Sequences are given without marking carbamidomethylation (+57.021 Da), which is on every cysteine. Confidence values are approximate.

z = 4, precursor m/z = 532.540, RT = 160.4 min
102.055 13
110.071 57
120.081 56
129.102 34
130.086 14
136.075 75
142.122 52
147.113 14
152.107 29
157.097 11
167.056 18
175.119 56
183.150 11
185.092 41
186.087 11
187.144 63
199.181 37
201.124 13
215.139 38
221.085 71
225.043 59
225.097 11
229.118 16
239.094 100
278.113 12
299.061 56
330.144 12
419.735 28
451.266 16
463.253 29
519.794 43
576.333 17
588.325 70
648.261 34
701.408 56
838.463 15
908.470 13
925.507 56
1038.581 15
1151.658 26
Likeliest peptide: LTPSYNADILLSHLHYLR picked at isotope +1
Probability correct: 70%
Could also be: LTPSYN[Deamidated]ADILLSHLHYLR 15%
The extra dalton could be deamidation or an isotope peak.
Species: Homo sapiens
Neutral mass: 2126.131 Da (M+1 peak)
Fragment matches, taking the likeliest candidate:
H immonium	110.07
Y immonium	136.08
internal-PS-CO	157.10
y1	175.12
internal-PS	185.09
internal-NA	186.09
a2	187.14
internal-LS	201.12
b2	215.14
internal-SH	225.10
internal-DI	229.12
internal-YN	278.11
y6++	419.74
y3	451.27
y7++	463.25
y8++	519.79
y9++	576.33
y4	588.33
internal-PSYNAD	648.26
y5	701.41
y6	838.46
y7-NH3	908.47
y7	925.51
y8	1038.58
y9	1151.66

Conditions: Species of origin: Homo sapiens. Recorded for this sample: strain: HUVEC (primary human umbilical vein endothelial cells); material: endothelial cells; treatment: interleukin 1-beta; extract: nuclear protein fraction; method: label-free DDA, Q Exactive. Digestion of the proteins employed trypsin. Acquired with HCD fragmentation.